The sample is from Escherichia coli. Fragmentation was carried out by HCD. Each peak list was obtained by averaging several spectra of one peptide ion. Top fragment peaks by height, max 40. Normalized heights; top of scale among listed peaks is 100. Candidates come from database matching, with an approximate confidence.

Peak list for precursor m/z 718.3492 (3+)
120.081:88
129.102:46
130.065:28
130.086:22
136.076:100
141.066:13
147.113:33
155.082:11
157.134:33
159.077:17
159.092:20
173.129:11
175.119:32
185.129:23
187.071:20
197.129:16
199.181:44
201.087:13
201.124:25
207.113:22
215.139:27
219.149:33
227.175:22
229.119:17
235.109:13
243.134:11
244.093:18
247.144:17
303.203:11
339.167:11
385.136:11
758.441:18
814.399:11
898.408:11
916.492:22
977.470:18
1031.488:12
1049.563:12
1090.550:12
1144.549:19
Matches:
  DAGVM[Oxidation]AASWAQYQAQDALIK: 0.85
  none of these: 0.15
Modifications: oxidation on M5 | Chemical formula: C94H145N25O31S | Theoretical neutral mass: 2152.0259 Da | Bonds covered: 5 of 19 | Stretches of unproven order: D1-A2, V4-Q11, Y12-Q13, A14-I19
Peak annotations: 129.102 y1-H2O, 130.086 y1-NH3, 136.076 immonium Y, 147.113 y1, 159.077 a2, 159.092 immonium W, 187.071 b2, 244.093 b3, 758.441 y7, 1049.563 y9